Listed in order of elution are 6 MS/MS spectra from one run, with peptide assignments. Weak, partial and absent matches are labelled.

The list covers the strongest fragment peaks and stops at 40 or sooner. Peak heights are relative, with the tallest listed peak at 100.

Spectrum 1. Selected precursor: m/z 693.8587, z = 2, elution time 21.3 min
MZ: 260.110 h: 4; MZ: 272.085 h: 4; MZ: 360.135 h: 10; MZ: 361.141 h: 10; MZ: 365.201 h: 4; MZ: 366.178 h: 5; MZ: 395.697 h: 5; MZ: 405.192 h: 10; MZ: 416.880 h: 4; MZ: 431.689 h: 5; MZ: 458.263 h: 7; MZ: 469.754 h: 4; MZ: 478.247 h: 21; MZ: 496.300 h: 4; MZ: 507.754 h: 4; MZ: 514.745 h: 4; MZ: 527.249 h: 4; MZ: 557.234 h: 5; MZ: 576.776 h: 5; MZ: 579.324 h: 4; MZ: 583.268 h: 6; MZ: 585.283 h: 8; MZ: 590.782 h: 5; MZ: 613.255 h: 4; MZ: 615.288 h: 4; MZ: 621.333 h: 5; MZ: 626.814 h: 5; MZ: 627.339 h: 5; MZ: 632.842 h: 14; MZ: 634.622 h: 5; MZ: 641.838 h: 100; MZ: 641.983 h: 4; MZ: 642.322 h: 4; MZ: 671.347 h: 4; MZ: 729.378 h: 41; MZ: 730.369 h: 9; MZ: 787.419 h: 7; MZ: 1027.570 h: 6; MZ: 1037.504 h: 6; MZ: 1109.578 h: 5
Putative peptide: no peptide assigned
Neutral mass: 1385.703 Da

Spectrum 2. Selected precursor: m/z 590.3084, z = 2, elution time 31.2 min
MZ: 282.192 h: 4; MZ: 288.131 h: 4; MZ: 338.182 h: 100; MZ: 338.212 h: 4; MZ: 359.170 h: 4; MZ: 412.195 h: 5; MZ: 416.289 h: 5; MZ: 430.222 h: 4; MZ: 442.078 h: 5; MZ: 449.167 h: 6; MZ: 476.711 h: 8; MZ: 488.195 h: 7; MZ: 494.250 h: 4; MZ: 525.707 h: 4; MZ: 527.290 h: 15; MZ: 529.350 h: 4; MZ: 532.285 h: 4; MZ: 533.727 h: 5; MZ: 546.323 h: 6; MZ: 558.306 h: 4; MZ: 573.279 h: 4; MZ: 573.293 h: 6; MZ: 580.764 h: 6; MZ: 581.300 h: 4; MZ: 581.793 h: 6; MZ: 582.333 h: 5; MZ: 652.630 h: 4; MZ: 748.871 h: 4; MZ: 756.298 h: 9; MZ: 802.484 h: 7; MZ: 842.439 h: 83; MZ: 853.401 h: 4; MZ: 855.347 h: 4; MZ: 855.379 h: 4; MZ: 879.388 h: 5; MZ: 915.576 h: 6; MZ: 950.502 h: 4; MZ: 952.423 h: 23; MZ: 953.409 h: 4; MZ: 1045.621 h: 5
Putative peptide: none found
Neutral mass: 1178.602 Da

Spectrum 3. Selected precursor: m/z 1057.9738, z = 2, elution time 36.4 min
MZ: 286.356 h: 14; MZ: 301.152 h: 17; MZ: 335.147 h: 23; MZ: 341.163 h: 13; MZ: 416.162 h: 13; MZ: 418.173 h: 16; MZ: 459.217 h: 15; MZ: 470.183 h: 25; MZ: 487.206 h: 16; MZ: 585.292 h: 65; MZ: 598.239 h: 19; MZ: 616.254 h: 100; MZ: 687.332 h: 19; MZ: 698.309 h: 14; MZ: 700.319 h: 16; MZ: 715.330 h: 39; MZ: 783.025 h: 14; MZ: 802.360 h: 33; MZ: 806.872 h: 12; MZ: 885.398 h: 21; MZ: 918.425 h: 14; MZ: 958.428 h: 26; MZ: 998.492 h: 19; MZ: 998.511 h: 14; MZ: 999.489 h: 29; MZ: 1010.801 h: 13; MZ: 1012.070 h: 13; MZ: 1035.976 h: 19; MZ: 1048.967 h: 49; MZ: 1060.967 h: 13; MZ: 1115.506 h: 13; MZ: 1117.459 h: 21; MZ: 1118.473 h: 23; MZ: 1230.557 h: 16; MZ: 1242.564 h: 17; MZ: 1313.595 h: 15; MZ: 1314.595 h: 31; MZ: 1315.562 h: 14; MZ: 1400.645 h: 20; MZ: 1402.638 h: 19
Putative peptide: [Carbamidomethyl]-AATGEEVSAEDLGGADLHC[Carbamidomethyl]R [moderate]
Neutral mass: 2113.933 Da
Assignments: 616.254 = b6; 585.292 = y4; 1048.967 = prec-H2O²⁺; 715.330 = b7; 802.360 = b8; 958.428 = y18²⁺; 335.147 = y2; 1117.459 = b11; 885.398 = y8; 1400.645 = y13; 687.332 = a7; 998.492 = y9; 598.239 = b6-H2O; 1242.564 = y11; 301.152 = b3; 1230.557 = b12; 487.206 = b5; 700.319 = y5; 1313.595 = y12

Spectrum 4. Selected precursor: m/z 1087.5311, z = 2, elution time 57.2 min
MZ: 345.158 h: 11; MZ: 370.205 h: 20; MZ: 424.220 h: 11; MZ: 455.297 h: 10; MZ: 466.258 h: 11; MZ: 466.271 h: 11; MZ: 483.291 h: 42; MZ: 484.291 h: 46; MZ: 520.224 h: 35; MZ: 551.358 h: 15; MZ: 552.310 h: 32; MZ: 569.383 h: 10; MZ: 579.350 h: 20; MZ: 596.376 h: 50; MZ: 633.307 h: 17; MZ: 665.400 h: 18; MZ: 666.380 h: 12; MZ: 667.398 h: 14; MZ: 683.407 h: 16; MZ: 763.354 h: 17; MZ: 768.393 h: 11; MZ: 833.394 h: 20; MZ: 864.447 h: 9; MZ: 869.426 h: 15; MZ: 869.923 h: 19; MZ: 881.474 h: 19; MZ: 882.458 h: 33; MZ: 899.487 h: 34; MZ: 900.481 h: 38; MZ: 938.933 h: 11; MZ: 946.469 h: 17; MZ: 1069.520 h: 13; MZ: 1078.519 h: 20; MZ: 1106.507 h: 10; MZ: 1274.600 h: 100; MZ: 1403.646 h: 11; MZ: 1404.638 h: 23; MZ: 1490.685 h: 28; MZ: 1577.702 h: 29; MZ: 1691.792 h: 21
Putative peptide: IIANALSSEPAC[Carbamidomethyl]LAEIEEDK isolated at M+1 [high]
Mods: carbamidomethylation on C12
Chemical formula: C92H153N23O35S
Share of listed intensity explained: 65%
Protein match: DNA-dependent protein kinase catalytic subunit (PRKDC, P78527)
Protein positions: 3336-3355
Neutral mass: 2173.048 Da (M+1 peak)
Assignments: 1274.600 = y11; 596.376 = b6; 483.291 = b5; 520.224 = y4; 899.487 = b9; 882.458 = b9-NH3; 1577.702 = y14; 1490.685 = y13; 1404.638 = y12 M+1; 833.394 = y7; 579.350 = b6-NH3; 1078.519 = prec-NH3²⁺; 881.474 = b9-H2O; 665.400 = b7-H2O; 633.307 = y5; 946.469 = y8; 683.407 = b7; 666.380 = b7-NH3; 345.158 = internal AC[Carbamidomethyl]L; 466.271 = b5-NH3; 1403.646 = y12; 455.297 = a5; 1106.507 = y9

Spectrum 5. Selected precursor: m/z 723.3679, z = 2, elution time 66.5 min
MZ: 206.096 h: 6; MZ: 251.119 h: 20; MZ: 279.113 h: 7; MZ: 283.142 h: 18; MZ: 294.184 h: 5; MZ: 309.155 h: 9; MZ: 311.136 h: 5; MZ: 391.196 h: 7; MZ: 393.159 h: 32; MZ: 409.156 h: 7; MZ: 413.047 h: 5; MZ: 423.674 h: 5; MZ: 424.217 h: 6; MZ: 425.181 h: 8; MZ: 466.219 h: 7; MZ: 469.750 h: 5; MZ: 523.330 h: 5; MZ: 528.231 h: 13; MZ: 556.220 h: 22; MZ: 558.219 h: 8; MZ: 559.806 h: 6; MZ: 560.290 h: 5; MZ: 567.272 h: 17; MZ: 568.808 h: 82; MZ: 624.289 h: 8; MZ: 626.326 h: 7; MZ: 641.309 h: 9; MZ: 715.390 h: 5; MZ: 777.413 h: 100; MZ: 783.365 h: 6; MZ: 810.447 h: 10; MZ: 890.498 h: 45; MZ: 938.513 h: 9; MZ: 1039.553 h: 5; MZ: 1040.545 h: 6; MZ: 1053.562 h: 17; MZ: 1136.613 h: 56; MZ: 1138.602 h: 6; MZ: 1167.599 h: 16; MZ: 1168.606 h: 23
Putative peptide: MFNYLPITFGDK [moderate]
Neutral mass: 1444.721 Da
Assignments: 777.413 = y7; 890.498 = y8; 393.159 = b3; 1168.606 = y10 M+1; 556.220 = b4; 251.119 = a2; 1053.562 = y9; 567.272 = y5; 1167.599 = y10; 425.181 = internal FNY; 279.113 = b2; 391.196 = internal NYL

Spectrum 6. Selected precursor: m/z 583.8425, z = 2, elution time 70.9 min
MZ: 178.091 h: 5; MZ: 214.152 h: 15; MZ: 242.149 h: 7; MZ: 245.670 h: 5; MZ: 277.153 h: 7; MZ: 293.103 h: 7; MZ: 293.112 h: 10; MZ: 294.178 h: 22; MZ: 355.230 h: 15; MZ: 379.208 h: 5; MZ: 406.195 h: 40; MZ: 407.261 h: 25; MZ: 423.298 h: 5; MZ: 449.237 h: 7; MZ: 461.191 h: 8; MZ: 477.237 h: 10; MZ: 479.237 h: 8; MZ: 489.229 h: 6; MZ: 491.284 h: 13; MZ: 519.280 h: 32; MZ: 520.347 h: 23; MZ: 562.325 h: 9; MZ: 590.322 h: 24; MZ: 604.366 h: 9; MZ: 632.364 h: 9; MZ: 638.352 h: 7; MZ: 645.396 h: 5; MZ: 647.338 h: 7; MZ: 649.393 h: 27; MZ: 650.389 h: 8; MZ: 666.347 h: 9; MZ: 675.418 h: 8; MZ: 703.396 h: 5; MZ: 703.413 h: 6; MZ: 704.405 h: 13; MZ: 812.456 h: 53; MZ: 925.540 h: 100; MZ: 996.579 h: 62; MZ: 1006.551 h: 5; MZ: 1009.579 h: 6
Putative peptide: [Carbamidomethyl]-IAIYELLFK [high]
Mods: carbamidomethylation on the N-terminus
Chemical formula: C58H91N11O14
Error: -3.6 ppm
Share of listed intensity explained: 70%
Protein match: Small ribosomal subunit protein eS10 (RPS10, P46783)
Protein positions: 9-17
Neutral mass: 1165.670 Da
Assignments: 925.540 = y7; 996.579 = y8; 812.456 = y6; 406.195 = internal IYE; 519.280 = internal IYEL; 649.393 = y5; 407.261 = y3; 520.347 = y4; 294.178 = y2; 355.230 = b3; 214.152 = a2; 293.112 = internal YE; 632.364 = y5-NH3; 277.153 = y2-NH3; 647.338 = b5; 242.149 = b2

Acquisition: Derived from Homo sapiens. Sample details: strain: FreeStyle 293-F; material: cells; treatment: biotinylated GCGR agonist; dose: 1 µM; time: 10 min. The proteins were cleaved with trypsin.